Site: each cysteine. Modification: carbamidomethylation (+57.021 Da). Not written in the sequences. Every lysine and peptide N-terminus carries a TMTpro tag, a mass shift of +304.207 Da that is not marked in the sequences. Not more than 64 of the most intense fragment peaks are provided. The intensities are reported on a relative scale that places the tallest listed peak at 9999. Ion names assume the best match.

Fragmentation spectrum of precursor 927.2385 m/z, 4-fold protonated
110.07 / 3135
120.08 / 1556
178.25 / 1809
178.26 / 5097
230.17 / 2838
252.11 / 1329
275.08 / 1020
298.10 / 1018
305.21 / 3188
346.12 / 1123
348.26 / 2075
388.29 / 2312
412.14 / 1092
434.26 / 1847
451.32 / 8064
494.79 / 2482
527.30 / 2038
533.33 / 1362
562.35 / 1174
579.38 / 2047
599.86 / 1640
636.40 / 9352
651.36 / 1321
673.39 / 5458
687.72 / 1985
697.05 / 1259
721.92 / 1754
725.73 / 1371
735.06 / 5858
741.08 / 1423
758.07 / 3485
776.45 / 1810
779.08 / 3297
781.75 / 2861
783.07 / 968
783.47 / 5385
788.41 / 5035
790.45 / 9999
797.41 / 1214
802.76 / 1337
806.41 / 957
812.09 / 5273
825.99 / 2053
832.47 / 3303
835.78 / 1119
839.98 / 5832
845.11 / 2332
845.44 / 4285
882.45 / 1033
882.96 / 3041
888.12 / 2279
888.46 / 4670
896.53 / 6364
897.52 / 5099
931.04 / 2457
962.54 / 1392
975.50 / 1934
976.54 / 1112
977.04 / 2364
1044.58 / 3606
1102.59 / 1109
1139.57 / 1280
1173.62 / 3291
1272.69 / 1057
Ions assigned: 451.32 [y1 +K], 579.38 [y2 +Q], 636.40 [y3 +G], 783.47 [y4 +F], 897.52 [y5 +N], 1044.58 [y6 +F], 1173.62 [y7 +E], 1272.69 [y8 +V], 434.26 [b1 +E], 533.33 [b2 +V], 832.47 [b5 +LAD], 494.79 [b6(2+) +R], 599.86 [b8(2+) +PL], 673.39 [b9(2+) +F], 721.92 [b10(2+) +P], 790.45 [b11(2+) +H], 527.30 [b11(3+)], 839.98 [b12(2+) +V], 896.53 [b13(2+) +L], 976.54 [b14(2+) +C], 651.36 [b14(3+)], 697.05 [b15(3+) +H], 735.06 [b16(3+) +N], 788.41 [b17(3+) +C], 812.09 [b18(3+) +A], 845.11 [b19(3+) +V], 888.12 [b20(3+) +E], 562.35 [y2-NH3], 252.11 [internal HN], 275.08 [internal NC], 298.10 [internal CH], 346.12 [internal NCA], 412.14 [internal CHN], 110.07 [H immonium], 120.08 [F immonium], 305.21 [cleaved tag], 845.44 [b19(3+) M+1], 888.46 [b20(3+) M+1], 977.04 [b14(2+) M+1]
Best hit: EVLADRPLFPHVLCHNCAVEFNFGQK (confidence 99%)
Calculated monoisotopic mass: 3704.9205 Da | Precursor mass error: +1.2 ppm | Explained intensity: 72% | Bonds covered: 22 of 25 | Residues whose order the peaks leave open: L3-D5, P7-L8

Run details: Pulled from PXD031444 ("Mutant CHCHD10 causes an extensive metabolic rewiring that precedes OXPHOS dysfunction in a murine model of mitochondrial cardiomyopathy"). The analysed material came from Mus musculus. Experimental condition: material: heart. Enzyme used for proteolysis: trypsin. Precursors were fragmented using HCD; instrument: Orbitrap Fusion Lumos.